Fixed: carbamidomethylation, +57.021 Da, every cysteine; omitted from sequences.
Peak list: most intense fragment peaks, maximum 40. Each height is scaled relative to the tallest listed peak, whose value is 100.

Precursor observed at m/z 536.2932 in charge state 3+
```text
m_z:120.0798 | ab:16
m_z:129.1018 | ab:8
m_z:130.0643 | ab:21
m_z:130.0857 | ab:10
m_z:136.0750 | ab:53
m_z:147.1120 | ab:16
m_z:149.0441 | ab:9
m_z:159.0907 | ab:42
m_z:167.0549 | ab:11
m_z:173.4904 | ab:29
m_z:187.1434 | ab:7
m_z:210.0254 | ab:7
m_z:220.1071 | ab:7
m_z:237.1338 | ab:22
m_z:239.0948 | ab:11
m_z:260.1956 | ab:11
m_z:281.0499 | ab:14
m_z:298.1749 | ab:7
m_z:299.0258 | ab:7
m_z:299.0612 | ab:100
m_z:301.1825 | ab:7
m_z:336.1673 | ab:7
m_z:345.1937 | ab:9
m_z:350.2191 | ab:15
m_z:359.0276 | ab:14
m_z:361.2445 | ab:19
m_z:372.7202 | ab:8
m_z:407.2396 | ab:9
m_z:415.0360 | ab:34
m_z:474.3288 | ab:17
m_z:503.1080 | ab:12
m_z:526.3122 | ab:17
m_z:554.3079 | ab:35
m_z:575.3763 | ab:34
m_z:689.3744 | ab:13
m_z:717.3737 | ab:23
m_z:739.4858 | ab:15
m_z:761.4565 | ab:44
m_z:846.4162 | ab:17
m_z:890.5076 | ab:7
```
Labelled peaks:
imm. Y 136.08
y6 761.46
imm. W 159.09
b5 554.31
y5 575.38
b6 717.37
b2 237.13
y3 361.24
b7 846.42
y4 474.33
a5 526.31
y1 147.11
imm. F 120.08
b3 350.22
a6 689.37
y2 260.20
y1-NH3 130.09
b4 407.24
y6-NH3^2 372.72
y1-H2O 129.10
Candidate sequences:
  VHLGFYEWTLTLK, probability 0.99
Formula: C79H115N17O19
Calculated mass: 1605.8555 Da
Error: +1.4 ppm
Matched intensity: 56%
Bond coverage: 11 of 12
Organism: Mus musculus
Order not fixed by the main ion series: V1-H2

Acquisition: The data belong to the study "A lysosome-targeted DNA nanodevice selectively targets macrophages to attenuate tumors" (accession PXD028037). Sample origin: Mus musculus. Protein cleavage by trypsin. Spectra were recorded on Orbitrap Fusion Lumos using HCD fragmentation.